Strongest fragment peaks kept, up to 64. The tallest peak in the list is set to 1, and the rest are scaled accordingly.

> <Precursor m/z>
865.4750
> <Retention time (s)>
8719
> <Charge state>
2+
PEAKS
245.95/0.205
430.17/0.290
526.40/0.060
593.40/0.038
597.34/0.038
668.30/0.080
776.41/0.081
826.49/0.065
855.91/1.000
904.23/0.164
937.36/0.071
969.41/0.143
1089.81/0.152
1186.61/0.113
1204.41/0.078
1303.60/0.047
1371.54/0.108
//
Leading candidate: DLLAIAAGTEDETALAR (prob. 0.90)
Modified residues: none
Formula: C73H124N20O28
Calculated mass: 1728.8894 Da
Mass error: +26.6 ppm
Matched intensity: 47%
Protein: ABC transporter related protein (dsmv_1164, S7VAR6)
Position in protein: 105-121
Protein's organism: Desulfococcus multivorans
Neutral mass: 1728.935 Da
Stretches of unproven order: D1-I5, G8-T9, E10-T13, A16-R17
Peaks accounted for:
245.95: y2 +AR
430.17: y4 +AL
904.23: y8
1204.41: y12
526.40: b5
597.34: b6 +A
668.30: b7 +A
826.49: b9 +GT
1371.54: b14
1186.61: y12-H2O
937.36: b10-H2O

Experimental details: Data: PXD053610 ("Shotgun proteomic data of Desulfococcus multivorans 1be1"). Source organism: Desulfococcus multivorans DSM 2059. Sample details: strain: 1be1 (DSM 2059); material: cells; extract: whole-cell lysate, tryptic digest (soluble proteins, shotgun). Cleaved with trypsin. Mass spectrometer: Bruker Daltonics amaZon series. Fragment masses are of low resolution, good to about 0.5 m/z.